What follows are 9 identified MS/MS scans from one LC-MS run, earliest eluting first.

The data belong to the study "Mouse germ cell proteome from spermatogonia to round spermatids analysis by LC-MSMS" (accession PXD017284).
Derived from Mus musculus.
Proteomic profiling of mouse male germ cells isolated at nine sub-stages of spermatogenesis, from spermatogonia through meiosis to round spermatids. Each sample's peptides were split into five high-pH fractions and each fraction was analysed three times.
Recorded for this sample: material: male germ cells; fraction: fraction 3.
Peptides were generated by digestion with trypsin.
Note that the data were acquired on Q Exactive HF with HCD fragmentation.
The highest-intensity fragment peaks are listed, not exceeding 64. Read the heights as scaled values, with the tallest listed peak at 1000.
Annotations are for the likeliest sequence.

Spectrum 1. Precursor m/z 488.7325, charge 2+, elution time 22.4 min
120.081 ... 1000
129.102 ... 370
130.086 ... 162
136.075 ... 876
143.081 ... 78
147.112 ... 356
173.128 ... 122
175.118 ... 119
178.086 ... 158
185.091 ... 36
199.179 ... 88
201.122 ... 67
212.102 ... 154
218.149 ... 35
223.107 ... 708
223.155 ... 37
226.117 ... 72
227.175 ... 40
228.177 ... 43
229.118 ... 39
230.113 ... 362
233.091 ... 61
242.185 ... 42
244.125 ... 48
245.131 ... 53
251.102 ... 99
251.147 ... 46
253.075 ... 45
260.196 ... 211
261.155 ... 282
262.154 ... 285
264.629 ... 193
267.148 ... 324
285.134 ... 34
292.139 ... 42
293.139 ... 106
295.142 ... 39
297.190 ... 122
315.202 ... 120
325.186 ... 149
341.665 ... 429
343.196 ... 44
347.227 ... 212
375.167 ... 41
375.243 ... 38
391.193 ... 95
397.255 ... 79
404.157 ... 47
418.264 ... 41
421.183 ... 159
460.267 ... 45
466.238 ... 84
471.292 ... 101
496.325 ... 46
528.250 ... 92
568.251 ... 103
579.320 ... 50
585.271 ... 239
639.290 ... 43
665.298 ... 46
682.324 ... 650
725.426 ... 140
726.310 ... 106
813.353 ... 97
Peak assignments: y1+ +R = 175.118 | y3+ +ES = 391.193 | y4+ +H = 528.250 | y4++ = 264.629 | y5+ +G = 585.271 | y5++ = 293.139 | y6+ +P = 682.324 | y6++ = 341.665 | b2+ +FF = 295.142 | y5-NH3+ = 568.251 | y6-NH3+ = 665.298 | a2+ = 267.148 | int(PGH) = 292.139 | int(PGHE) = 421.183 | imm(F) = 120.081
Putative IDs:
1. FFPGHESR | 99%
Intensity explained: 35%; Cleavages seen: 5 of 7; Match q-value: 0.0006; Protein's organism: Mus musculus; Measured neutral mass: 975.450 Da; Order not fixed by the main ion series: E6-S7

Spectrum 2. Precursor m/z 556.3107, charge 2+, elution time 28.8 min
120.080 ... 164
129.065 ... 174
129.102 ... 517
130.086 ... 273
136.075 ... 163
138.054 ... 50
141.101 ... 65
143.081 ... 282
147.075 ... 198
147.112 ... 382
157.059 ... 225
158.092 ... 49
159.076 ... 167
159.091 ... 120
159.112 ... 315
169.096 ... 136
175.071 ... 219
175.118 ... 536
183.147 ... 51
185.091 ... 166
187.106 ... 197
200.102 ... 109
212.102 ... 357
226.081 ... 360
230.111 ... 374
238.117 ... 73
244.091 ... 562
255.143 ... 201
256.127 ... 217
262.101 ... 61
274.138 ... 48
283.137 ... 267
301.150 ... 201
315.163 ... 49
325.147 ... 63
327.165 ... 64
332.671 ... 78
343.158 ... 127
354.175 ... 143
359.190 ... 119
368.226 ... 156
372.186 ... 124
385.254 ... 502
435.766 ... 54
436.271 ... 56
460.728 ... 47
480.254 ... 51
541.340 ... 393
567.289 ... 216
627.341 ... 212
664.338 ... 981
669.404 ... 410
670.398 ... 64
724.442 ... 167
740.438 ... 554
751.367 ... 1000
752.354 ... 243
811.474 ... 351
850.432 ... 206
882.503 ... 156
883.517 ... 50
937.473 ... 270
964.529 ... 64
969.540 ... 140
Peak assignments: y1+ +R = 175.118 | y3+ +PL = 385.254 | y5+ +GV = 541.340 | y6+ +Q = 669.404 | y7+ +A = 740.438 | y8+ +A = 811.474 | y9+ +A = 882.503 | y10+ +S = 969.540 | b2+ +AA = 143.081 | b3+ +S = 230.111 | b4+ +A = 301.150 | b5+ +A = 372.186 | y1-NH3+ = 158.092 | y3-NH3+ = 368.226 | b3-H2O+ = 212.102 | b4-H2O+ = 283.137 | b5-H2O+ = 354.175
Putative IDs:
1. AASAAAQGVPLR | 99%
Intensity explained: 35%; Cleavages seen: 8 of 11; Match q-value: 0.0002; Protein's organism: Mus musculus; Measured neutral mass: 1110.607 Da; Order not fixed by the main ion series: G8-V9, P10-L11
Probably co-isolated: SSSVSPSASFR, 2+, precursor 556.27. Ions: b2+ = 175.071 | b3+ = 262.101 | y4+ = 480.254 | y5+ = 567.289 | y6+ = 664.338 | y7+ = 751.367 | y8+ = 850.432 | y9+ = 937.473

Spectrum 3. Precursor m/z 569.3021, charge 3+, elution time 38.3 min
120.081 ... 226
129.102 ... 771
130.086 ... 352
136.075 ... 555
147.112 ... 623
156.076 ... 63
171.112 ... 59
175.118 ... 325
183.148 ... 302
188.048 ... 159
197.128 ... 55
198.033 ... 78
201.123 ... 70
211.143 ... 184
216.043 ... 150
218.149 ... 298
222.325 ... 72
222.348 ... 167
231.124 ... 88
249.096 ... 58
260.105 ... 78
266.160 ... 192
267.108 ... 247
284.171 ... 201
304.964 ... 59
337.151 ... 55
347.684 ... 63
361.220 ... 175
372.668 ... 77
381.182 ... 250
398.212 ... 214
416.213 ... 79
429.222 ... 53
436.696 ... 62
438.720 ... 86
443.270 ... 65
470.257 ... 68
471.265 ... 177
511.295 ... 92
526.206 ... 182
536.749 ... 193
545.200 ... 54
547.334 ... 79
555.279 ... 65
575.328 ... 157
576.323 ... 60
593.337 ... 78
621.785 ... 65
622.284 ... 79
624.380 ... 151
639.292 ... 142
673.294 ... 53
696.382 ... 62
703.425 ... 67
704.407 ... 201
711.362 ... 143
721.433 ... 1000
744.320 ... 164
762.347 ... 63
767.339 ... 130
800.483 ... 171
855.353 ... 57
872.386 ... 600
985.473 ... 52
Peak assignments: y1+ +K = 147.112 | y2+ +H = 284.171 | y3+ +N = 398.212 | y4+ +L = 511.295 | y5+ +L = 624.380 | y6+ +P = 721.433 | y6++ = 361.220 | b2+ +KH = 266.160 | b3+ +Y = 429.222 | b5+ +ED = 673.294 | b5++ = 337.151 | b6+ +A = 744.320 | b6++ = 372.668 | b7+ +Q = 872.386 | b7++ = 436.696 | b8+ +I = 985.473 | y1-H2O+ = 129.102 | y1-NH3+ = 130.086 | y3-NH3+ = 381.182 | y6-NH3+ = 704.407 | b7-NH3+ = 855.353 | int(IP-CO) = 183.148 | int(IP) = 211.143 | int(HYED) = 545.200 | int(PLLNH) = 575.328 | imm(Y) = 136.075
Putative IDs:
1. KHYEDAQIPLLNHK | 99%
Intensity explained: 60%; Cleavages seen: 11 of 13; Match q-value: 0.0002; Protein's organism: Mus musculus; Measured neutral mass: 1704.884 Da; Order not fixed by the main ion series: K1-H2, E4-D5

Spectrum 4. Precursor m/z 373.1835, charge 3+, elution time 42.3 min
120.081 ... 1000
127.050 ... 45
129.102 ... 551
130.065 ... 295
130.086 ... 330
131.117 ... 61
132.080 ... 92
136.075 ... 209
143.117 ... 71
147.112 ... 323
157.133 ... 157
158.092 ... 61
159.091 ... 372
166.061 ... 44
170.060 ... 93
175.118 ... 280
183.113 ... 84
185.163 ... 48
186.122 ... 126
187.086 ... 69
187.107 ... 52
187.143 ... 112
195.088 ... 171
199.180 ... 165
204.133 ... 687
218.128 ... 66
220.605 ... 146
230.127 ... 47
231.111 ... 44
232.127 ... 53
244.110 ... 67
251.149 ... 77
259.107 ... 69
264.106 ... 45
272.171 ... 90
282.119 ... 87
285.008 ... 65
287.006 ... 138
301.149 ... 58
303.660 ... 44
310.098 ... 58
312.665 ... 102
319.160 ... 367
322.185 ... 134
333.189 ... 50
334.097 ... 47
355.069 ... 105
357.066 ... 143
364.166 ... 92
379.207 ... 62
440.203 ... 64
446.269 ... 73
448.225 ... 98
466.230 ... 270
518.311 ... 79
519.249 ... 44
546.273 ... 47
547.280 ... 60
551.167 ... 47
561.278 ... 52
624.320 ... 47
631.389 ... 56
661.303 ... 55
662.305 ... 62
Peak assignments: y1+ +K = 147.112 | y2+ +G = 204.133 | y3+ +D = 319.160 | y4+ +F = 466.230 | b3+ +ALH = 322.185 | b4+ +G = 379.207 | y1-H2O+ = 129.102 | y1-NH3+ = 130.086 | y2-H2O+ = 186.122 | y2-NH3+ = 187.107 | y3-H2O+ = 301.149 | b5-H2O+ = 448.225 | a2+ = 157.133 | int(HG) = 195.088 | int(LH) = 251.149 | int(HGS-H2O) = 264.106 | int(HGS) = 282.119 | imm(F) = 120.081 | imm(W) = 159.091
Putative IDs:
1. ALHGSWFDGK | 99%
Intensity explained: 56%; Cleavages seen: 6 of 9; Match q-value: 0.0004; Protein's organism: Mus musculus; Measured neutral mass: 1116.529 Da; Order not fixed by the main ion series: A1-H3, S5-W6

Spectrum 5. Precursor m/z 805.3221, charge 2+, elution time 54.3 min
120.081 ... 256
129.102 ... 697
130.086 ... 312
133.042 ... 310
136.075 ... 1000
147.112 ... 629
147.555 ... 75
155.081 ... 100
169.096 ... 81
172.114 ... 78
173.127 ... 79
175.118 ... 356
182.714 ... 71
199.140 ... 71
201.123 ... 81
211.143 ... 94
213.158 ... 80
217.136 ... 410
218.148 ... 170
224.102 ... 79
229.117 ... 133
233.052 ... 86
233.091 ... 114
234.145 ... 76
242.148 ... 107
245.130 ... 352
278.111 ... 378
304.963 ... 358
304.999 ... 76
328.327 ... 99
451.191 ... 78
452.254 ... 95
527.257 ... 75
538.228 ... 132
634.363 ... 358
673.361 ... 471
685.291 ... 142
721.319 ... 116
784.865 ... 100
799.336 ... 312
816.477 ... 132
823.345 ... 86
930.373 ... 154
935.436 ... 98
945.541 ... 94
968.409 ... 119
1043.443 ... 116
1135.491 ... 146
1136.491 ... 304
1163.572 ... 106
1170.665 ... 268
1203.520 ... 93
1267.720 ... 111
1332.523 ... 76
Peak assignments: y1+ +K = 147.112 | y4+ +C[Carbamidomethyl]SG = 451.191 | y5+ +S = 538.228 | y6+ +F = 685.291 | y7+ +N = 799.336 | y8+ +M = 930.373 | y9+ +L = 1043.443 | y11+ +EC[Carbamidomethyl] = 1332.523 | b2+ +YN = 278.111 | y1-H2O+ = 129.102 | y1-NH3+ = 130.086 | imm(F) = 120.081 | imm(C(cam)) = 133.042 | imm(Y) = 136.075
Putative IDs:
1. YNEC[Carbamidomethyl]LMNFSC[Carbamidomethyl]SGK | 99%
Intensity explained: 43%; Cleavages seen: 8 of 12; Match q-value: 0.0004; Protein's organism: Mus musculus; Measured neutral mass: 1608.630 Da; Order not fixed by the main ion series: Y1-N2, E3-C4, C10-G12

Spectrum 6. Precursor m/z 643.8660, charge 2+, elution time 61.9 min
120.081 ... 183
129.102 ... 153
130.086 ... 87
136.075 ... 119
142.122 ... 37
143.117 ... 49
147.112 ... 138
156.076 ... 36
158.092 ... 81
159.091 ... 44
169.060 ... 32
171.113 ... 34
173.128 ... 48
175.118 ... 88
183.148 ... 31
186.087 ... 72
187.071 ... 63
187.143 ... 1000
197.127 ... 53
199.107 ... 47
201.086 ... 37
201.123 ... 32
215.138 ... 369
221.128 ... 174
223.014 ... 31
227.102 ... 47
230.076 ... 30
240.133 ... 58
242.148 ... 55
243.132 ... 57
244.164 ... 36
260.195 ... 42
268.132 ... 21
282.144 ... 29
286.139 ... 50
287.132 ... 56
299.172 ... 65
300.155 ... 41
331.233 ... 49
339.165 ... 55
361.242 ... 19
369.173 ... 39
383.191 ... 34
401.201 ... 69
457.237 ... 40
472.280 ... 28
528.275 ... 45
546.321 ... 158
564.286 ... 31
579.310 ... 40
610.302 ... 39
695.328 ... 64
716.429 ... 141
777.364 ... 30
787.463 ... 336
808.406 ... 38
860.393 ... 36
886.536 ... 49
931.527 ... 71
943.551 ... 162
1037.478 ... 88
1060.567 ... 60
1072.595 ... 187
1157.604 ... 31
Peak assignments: y1+ +K = 147.112 | y2+ +L = 260.195 | y3+ +A = 331.233 | y5+ +SQ = 546.321 | y7+ +AV = 716.429 | y8+ +A = 787.463 | y9+ +V = 886.536 | y10+ +G = 943.551 | y10++ = 472.280 | y11+ +E = 1072.595 | b2+ +TL = 215.138 | b4+ +EG = 401.201 | y1-H2O+ = 129.102 | y1-NH3+ = 130.086 | b2-H2O+ = 197.127 | b4-H2O+ = 383.191 | a2+ = 187.143 | int(VA-CO) = 143.117 | int(EG-H2O) = 169.060 | int(VA) = 171.113 | int(EG) = 187.071 | int(VAA) = 242.148 | int(LE) = 243.132 | int(LEG-H2O) = 282.144 | int(EGV) = 286.139 | int(SQA) = 287.132 | int(GVAA) = 299.172 | int(LEG) = 300.155
Putative IDs:
1. TLEGVAAVSQALK | 99%
Intensity explained: 64%; Cleavages seen: 9 of 12; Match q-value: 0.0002; Measured neutral mass: 1285.717 Da; Order not fixed by the main ion series: T1-L2, A7-V8, S9-Q10

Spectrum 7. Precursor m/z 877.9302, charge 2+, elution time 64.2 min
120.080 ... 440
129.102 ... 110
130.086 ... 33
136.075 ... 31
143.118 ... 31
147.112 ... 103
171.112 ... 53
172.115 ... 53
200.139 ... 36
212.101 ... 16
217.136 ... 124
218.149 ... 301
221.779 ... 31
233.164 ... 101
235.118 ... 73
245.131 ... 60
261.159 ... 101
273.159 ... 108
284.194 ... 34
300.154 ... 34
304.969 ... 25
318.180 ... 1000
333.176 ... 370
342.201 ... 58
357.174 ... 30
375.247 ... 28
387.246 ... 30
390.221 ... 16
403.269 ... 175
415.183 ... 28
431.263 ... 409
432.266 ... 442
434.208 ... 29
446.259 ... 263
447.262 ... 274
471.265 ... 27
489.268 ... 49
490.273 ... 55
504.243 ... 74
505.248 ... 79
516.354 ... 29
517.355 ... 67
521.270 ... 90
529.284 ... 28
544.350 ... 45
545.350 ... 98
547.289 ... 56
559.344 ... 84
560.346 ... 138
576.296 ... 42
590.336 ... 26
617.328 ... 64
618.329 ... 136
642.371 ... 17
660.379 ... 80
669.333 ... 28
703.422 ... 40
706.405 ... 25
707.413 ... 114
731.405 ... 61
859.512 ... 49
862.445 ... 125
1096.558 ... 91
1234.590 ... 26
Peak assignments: y1+ +K = 147.112 | y4+ +PNY = 521.270 | y7+ +PML = 862.445 | y9+ +PH = 1096.558 | b2+ +ML = 245.131 | b11+ = 1234.590 | y1-H2O+ = 129.102 | y1-NH3+ = 130.086 | y4-NH3+ = 504.243 | y5-NH3+ = 617.328 | a2+ = 217.136 | imm(Y) = 136.075
Putative IDs:
1. MLEGLDPHPMLPNYK | 90%
Intensity explained: 14%; Cleavages seen: 5 of 14; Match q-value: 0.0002; Protein's organism: Mus musculus; Measured neutral mass: 1753.846 Da; Order not fixed by the main ion series: M1-L2, E3-D6, P7-H8, P9-L11, P12-Y14

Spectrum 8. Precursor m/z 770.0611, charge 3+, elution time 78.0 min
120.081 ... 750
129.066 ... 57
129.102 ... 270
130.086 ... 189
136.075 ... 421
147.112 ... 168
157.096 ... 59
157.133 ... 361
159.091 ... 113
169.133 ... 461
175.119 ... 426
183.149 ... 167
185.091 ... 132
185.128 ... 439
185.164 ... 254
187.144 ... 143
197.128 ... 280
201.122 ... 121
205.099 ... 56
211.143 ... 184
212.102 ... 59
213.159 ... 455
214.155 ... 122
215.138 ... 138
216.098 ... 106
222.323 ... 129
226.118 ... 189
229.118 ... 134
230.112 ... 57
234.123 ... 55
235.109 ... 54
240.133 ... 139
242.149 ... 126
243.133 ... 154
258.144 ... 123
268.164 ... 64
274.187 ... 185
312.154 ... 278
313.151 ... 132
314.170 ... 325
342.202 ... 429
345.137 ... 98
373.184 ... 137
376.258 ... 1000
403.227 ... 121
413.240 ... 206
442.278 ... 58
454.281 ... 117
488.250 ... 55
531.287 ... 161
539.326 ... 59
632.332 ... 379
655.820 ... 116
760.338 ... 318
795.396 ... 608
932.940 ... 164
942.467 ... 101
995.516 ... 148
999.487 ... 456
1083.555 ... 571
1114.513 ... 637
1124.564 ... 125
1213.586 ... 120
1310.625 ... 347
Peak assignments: y1+ +R = 175.119 | y2+ +V = 274.187 | y3+ +E = 403.227 | y4+ +Q = 531.287 | y5+ +T = 632.332 | y6+ +Y = 795.396 | y7+ +F = 942.467 | y8+ +G = 999.487 | y9+ +D = 1114.513 | y10+ +V = 1213.586 | y11+ +P = 1310.625 | y11++ = 655.820 | b2+ +AI = 185.128 | b3+ +E = 314.170 | b4+ +V = 413.240 | a2+ = 157.133 | int(PV-CO) = 169.133 | int(LP-CO) = 183.149 | int(VL-CO) = 185.164 | int(PV) = 197.128 | int(EV-CO) = 201.122 | int(GF) = 205.099 | int(LP) = 211.143 | int(TQ-H2O) = 212.102 | int(VL) = 213.159 | int(LQ-CO) = 214.155 | int(IE-CO) = 215.138 | int(QS) = 216.098 | int(EV) = 229.118 | int(TQ) = 230.112 | int(SGL-H2O) = 240.133 | int(LQ) = 242.149 | int(IE) = 243.133 | int(SGL) = 258.144 | int(GLP) = 268.164 | int(PVD) = 312.154 | int(IEV) = 342.202 | imm(F) = 120.081 | imm(Y) = 136.075
Putative IDs:
1. AIEVLQSSGLPVDGFYTQEVR | 99%
Intensity explained: 69%; Cleavages seen: 14 of 20; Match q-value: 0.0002; Protein's organism: Mus musculus; Measured neutral mass: 2307.161 Da; Order not fixed by the main ion series: A1-I2, L5-L10

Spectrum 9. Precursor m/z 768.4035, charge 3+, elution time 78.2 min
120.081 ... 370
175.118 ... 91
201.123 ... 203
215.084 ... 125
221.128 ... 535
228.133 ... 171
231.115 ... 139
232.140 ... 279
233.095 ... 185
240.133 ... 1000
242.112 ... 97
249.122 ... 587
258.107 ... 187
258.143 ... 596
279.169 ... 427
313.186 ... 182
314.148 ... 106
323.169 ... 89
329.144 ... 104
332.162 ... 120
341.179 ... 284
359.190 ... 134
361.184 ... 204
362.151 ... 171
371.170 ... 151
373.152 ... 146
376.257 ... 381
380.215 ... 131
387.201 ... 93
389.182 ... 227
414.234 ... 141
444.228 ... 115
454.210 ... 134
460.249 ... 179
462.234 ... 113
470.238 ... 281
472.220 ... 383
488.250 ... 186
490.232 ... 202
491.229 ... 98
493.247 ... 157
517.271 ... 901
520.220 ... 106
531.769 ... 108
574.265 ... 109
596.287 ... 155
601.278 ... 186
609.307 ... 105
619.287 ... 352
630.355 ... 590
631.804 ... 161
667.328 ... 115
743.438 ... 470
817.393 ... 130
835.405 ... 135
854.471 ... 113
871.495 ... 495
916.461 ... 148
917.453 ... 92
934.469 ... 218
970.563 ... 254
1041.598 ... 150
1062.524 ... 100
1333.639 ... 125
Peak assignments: y1+ +R = 175.118 | y2+ +G = 232.140 | y3+ +E = 361.184 | y4+ +V = 460.249 | y5+ +G = 517.271 | y6+ +L = 630.355 | y7+ +L = 743.438 | y8+ +Q = 871.495 | y9+ +V = 970.563 | y10+ +A = 1041.598 | b8+ = 835.405 | b9+ +V = 934.469 | b10+ +Q = 1062.524 | b10++ = 531.769 | b11++ +E = 596.287 | b12++ +A = 631.804 | b13+ +A = 1333.639 | b13++ = 667.328 | y8-NH3+ = 854.471 | b6-NH3+ = 619.287 | b8-H2O+ = 817.393 | b9-H2O+ = 916.461 | b9-NH3+ = 917.453 | a2+ = 201.123 | a3+ = 258.143 | int(VQ) = 228.133 | int(QE) = 258.107 | int(QEA) = 329.144
Putative IDs:
1. EVGNVHQAVQEAAVQLLGVEGR | 99%
Intensity explained: 46%; Cleavages seen: 14 of 21; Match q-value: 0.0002; Protein's organism: Mus musculus; Measured neutral mass: 2302.189 Da; Order not fixed by the main ion series: E1-A8